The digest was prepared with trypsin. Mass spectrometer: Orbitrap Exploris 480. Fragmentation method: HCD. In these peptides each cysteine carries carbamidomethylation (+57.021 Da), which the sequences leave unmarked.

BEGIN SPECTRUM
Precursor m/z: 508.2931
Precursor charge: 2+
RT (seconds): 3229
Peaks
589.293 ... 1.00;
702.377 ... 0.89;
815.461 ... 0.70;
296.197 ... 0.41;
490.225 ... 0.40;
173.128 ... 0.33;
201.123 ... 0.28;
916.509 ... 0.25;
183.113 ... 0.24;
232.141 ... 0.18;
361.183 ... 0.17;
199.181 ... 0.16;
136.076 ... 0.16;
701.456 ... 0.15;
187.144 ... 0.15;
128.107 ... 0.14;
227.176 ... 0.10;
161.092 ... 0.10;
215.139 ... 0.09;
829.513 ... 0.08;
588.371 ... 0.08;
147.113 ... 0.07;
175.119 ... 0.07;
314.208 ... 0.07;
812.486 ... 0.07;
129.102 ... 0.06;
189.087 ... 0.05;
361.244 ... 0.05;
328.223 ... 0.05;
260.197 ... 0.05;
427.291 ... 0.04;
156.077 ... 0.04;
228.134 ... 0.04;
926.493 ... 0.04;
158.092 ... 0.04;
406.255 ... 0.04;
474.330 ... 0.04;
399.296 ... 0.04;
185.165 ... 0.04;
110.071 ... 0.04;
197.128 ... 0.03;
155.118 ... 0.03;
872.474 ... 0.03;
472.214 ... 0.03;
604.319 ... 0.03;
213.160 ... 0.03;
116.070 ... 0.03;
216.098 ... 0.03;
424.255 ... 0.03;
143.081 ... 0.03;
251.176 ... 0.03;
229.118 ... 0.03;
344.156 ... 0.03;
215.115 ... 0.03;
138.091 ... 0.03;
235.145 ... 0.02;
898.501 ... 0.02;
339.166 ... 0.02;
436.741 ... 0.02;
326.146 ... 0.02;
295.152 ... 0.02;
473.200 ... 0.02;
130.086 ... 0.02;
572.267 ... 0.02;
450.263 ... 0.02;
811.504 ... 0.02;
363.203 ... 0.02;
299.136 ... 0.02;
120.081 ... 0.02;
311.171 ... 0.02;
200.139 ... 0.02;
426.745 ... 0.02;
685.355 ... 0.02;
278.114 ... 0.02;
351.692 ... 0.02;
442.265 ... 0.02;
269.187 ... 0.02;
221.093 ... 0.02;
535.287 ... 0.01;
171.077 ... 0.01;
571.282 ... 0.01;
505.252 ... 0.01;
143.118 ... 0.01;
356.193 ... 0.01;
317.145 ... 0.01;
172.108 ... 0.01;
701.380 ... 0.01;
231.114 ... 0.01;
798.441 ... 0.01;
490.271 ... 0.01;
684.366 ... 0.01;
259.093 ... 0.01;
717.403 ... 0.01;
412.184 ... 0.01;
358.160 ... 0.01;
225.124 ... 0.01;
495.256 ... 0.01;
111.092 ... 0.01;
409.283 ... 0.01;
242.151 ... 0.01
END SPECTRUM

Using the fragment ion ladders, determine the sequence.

Precursor at m/z 508.2931 and 2+, hence neutral mass 1014.572 Da.

y series, C-terminal end first, starting from the mass of water plus a proton (19.018):
y1 175.119: +156.101 = R
y2 232.141: +57.022 = G
y3 361.183: +129.042 = E
y4 490.225: +129.042 = E
y5 589.293: +99.068 = V
y6 702.377: +113.084 = L/I
y7 815.461: +113.084 = L/I
y8 916.509: +101.048 = T
From the last y ion to the whole peptide (MH+): 99.07 = V

b ladder, starting at 1.007 for a proton, read from the N-terminus:
b2 201.123: +200.116 = a gap consistent with L/I + S, or T + V
b3 314.208: +113.085 = L/I
b4 427.291: +113.083 = L/I

Match: VTLLVEEGR, calculated mass 1014.571 Da. The steps do not tell L from I, so the letters chosen there are not shown by the ladders.

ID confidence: 0.99
Interpreted peaks: 589.293 [y5], 702.377 [y6], 815.461 [y7], 296.197 [b3-H2O], 490.225 [y4], 173.128 [a2], 201.123 [b2], 916.509 [y8], 183.113 [b2-H2O], 232.141 [y2], 361.183 [y3], 199.181 [internal LL-CO], 187.144 [internal TL-CO], 227.176 [internal LL], 215.139 [internal TL], 175.119 [y1], 314.208 [b3], 328.223 [internal TLL], 427.291 [b4], 158.092 [y1-NH3], 399.296 [a4], 185.165 [internal LV-CO], 197.128 [internal TL-H2O], 472.214 [y4-H2O], 213.160 [internal LV], 229.118 [internal VE], 344.156 [y3-NH3], 215.115 [y2-NH3], 898.501 [y8-H2O], 295.152 [y5++], 473.200 [y4-NH3], 572.267 [y5-NH3], 685.355 [y6-NH3], 351.692 [y6++], 571.282 [y5-H2O], 798.441 [y7-NH3], 684.366 [y6-H2O], 259.093 [internal EE], 358.160 [internal VEE], 409.283 [b4-H2O]